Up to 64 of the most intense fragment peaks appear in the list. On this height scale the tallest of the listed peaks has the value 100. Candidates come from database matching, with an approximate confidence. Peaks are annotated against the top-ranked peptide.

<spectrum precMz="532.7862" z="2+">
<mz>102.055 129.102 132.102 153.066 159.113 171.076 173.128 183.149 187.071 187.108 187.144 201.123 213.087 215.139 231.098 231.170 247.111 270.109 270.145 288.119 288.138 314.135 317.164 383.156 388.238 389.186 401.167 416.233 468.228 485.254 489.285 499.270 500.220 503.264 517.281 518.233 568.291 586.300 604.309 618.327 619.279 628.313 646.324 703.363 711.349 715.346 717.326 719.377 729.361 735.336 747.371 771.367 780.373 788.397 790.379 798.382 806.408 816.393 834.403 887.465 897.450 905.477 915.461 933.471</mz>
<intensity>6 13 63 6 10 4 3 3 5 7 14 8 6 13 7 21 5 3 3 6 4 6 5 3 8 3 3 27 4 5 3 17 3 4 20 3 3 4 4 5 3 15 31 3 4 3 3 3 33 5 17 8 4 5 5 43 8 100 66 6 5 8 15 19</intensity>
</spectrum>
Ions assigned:
132.102 y1 +L
231.170 y2 +V
317.164 b3 +KGM
416.233 b4 +V
517.281 b5 +T
646.324 b6 +E
747.371 b7 +T
834.403 b8 +S
933.471 b9 +V
499.270 b5-H2O
628.313 b6-H2O
729.361 b7-H2O
816.393 b8-H2O
915.461 b9-H2O
388.238 a4
489.285 a5
618.327 a6
719.377 a7
806.408 a8
905.477 a9
159.113 int. SV-CO
173.128 int. VT-CO
187.108 int. SV
201.123 int. VT
213.087 int. TE-H2O
231.098 int. TE
288.138 int. GMV
389.186 int. GMVT
102.055 imm(E)
Ranked matches:
1. KGMVTETSVL (0.99)
Chemical formula: C45H81N11O16S | Precursor error: -0.5 ppm | Explained intensity: 72% | Bonds covered: 7 of 9 | From protein: Probable citrate synthase, mitochondrial (cts-1, P34575) | Protein positions: 78-87 | Species: Caenorhabditis elegans | Precursor neutral mass: 1063.558 Da | Specificity: one end was not made by the enzyme

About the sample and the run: Derived from Caenorhabditis elegans. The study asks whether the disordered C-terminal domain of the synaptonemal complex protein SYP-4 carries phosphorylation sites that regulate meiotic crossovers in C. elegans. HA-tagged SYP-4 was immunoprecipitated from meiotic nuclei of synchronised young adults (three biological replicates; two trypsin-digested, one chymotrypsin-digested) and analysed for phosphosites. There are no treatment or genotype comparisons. Proteins were digested with chymotrypsin.